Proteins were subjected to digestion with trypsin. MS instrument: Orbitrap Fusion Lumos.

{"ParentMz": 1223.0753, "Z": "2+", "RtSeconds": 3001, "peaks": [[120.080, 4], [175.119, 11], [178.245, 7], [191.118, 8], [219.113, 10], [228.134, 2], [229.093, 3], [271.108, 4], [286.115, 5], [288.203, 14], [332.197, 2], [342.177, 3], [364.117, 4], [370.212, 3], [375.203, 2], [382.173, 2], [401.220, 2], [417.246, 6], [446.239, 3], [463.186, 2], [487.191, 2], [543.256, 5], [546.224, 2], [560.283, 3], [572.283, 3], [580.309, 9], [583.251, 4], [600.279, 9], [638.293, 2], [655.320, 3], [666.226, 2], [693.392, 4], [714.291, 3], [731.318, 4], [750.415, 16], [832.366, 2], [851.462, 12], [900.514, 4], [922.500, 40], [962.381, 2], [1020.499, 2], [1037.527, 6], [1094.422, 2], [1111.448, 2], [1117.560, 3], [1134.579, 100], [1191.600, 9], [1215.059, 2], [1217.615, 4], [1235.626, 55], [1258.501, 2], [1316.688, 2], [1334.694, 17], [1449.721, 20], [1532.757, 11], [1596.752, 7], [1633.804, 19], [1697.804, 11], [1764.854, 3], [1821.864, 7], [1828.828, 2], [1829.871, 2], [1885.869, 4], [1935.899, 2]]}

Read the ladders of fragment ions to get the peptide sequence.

The precursor's neutral mass is 2444.136 Da, given m/z 1223.0753 and charge 2+.

y ladder from the C-terminus, baseline water + proton = 19.018:
y1 175.119: +156.101 = R
y2 288.203: +113.084 = L/I
y3 417.246: +129.043 = E
y4 580.309: +163.063 = Y
y5 693.392: +113.083 = L/I
y6 750.415: +57.023 = G
y7 851.462: +101.047 = T
y8 922.500: +71.038 = A
y9 1037.527: +115.027 = D
y10 1134.579: +97.052 = P
y11 1235.626: +101.047 = T
y12 1334.694: +99.068 = V
y13 1449.721: +115.027 = D
y14 1596.752: +147.031 = M(+15.99)
y15 1697.804: +101.052 = T
y17 1885.869: +188.065 = a gap consistent with G + M, or S + T
MH+ exceeds the last y ion by 559.27, corresponding to a gap, left open

The b series is read from the N-terminus and starts from a proton (1.007):
b2 219.113: +218.106 = a gap consistent with A + F
b3 332.197: +113.084 = L/I
b4 446.239: +114.042 = N
b5 560.283: +114.044 = N
b(n) 1111.448: +551.165 = a gap, left open

What the steps support is [gap 218.106]LNN[gap 188.065]TM(ox)DVTPDATGLYELR; they leave the rest open. I and L are not distinguished.

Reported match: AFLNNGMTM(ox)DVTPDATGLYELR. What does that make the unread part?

218.106: AF, 218.106 by calculation
188.065: GM, 188.062 by calculation
The whole peptide comes to 2444.135 Da, against 2444.136 measured.

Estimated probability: 0.99
What each peak is: 120.080 [F immonium], 175.119 [y1+], 191.118 [a2+], 219.113 [b2+], 228.134 [internal-LN], 229.093 [internal-NN], 286.115 [internal-NNG], 288.203 [y2+], 332.197 [b3+], 342.177 [internal-LNN], 364.117 [internal-TM(ox)D], 375.203 [internal-FLN], 417.246 [y3+], 446.239 [b4+], 463.186 [internal-TM(ox)DV], 543.256 [b5-NH3+], 560.283 [b5+], 580.309 [y4+], 600.279 [b6-NH3+], 693.392 [y5+], 731.318 [b7-NH3+], 750.415 [y6+], 832.366 [b8-NH3+], 851.462 [y7+], 922.500 [y8+], 1020.499 [y9-NH3+], 1037.527 [y9+], 1094.422 [b10-NH3+], 1111.448 [b10+], 1117.560 [y10-NH3+], 1134.579 [y10+], 1217.615 [y11-H2O+], 1235.626 [y11+], 1316.688 [y12-H2O+], 1334.694 [y12+], 1449.721 [y13+], 1532.757 [y14-CH4SO+], 1596.752 [y14+], 1633.804 [y15-CH4SO+], 1697.804 [y15+], 1764.854 [y16-CH4SO+], 1821.864 [y17-CH4SO+], 1885.869 [y17+], 1935.899 [y18-CH4SO+]